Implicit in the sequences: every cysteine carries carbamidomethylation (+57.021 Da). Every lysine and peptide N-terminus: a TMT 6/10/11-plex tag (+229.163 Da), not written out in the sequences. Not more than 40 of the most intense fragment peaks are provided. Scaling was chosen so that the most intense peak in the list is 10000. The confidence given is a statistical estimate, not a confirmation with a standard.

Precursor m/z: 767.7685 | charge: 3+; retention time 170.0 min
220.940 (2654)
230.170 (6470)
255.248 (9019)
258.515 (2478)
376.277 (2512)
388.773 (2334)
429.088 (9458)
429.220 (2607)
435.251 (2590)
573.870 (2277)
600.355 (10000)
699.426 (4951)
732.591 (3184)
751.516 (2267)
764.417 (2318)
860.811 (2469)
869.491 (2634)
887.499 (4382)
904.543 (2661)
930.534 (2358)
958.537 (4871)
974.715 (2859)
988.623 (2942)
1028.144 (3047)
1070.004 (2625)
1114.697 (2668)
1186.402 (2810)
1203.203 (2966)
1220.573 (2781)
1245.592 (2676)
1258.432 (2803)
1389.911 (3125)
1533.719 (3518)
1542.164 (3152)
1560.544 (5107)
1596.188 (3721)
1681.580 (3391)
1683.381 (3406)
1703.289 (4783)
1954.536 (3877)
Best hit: LDAAVTSALQPLQGAMEK (fairly high)
Chemical formula: C95[13C]8H175N23[15N]2O31S; Theoretical neutral mass: 2300.2816 Da; Precursor mass error: +0.9 ppm; Backbone bonds with an ion: 6 of 17; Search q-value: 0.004; Residues whose order the peaks leave open: L1-A4, T6-S7, L9-Q13, G14-E17
Annotation:
600.355  b4
230.170  intact tag
699.426  b5
958.537  b8
887.499  b7
869.491  b7-H2O
376.277  y1
764.417  y5

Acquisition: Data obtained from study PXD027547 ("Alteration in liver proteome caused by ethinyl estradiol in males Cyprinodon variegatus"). The biological material was derived from Cyprinodon variegatus. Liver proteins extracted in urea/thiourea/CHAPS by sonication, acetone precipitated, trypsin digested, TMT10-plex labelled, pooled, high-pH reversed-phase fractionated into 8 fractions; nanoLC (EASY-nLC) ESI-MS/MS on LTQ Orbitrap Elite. Conditions of this sample: run type: fraction series; material: liver; sex: male; TMT mix: 5 ethinyl estradiol 100 ng/L pools and 5 solvent control (DMSO) pools; time: 7 days exposure. Protein digestion was performed with trypsin. Instrument of acquisition: LTQ Orbitrap Elite.